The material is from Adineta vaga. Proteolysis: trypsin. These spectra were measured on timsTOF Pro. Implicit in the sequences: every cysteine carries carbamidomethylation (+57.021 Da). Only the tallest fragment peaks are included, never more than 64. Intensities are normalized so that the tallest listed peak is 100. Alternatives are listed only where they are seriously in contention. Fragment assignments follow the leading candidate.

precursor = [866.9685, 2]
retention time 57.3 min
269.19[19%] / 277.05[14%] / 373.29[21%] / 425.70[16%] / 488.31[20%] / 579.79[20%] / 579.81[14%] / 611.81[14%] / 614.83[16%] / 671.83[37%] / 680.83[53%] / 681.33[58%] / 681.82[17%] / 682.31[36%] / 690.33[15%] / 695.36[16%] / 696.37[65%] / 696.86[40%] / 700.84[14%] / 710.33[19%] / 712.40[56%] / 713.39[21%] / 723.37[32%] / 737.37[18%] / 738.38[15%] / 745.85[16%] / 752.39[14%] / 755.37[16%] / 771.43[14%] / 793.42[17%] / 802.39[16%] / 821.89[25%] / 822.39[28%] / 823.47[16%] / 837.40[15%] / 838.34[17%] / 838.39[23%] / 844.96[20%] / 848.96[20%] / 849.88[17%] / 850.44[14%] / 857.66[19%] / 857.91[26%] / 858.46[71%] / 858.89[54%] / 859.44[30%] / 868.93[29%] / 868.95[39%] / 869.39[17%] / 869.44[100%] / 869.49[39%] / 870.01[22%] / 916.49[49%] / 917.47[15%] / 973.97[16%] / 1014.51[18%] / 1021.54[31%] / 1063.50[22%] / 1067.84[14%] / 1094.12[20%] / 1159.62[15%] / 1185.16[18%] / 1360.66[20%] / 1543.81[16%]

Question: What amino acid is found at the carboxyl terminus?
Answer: Lysine, written K.

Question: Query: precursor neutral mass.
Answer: Result 1731.922 Da; calc: (m/z − 1.00728) × 2.

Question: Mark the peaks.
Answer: 373.29: y3 | 488.31: y4 | 579.79: b10(2+) | 671.83: b12-H2O(2+) | 680.83: b12(2+) | 681.33: b12(2+)+i | 696.37: y12(2+) | 712.40: b6 | 737.37: b13(2+) | 752.39: b7-NH3 | 858.46: p-NH3(2+) | 916.49: b8 | 1021.54: y9 | 1360.66: b12

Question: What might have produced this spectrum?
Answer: LIDRVDGFNQSDLLK (high, 99%)

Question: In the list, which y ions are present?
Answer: y3, y4, y9 and y12.

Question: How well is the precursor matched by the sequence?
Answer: The theoretical value, m/z 866.9651, yields a relative error of +4.0 ppm.

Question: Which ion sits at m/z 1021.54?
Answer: Ion: y9. m/z: 1021.54. Corresponds to the last 9 residues (GFNQSDLLK), charge 1+.

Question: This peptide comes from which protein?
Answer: Glutaredoxin domain-containing protein (EDS130_LOCUS15395, A0A814HLS9, Adineta ricciae), residues 97 to 111; the same sequence is also encoded elsewhere (other genes: 1).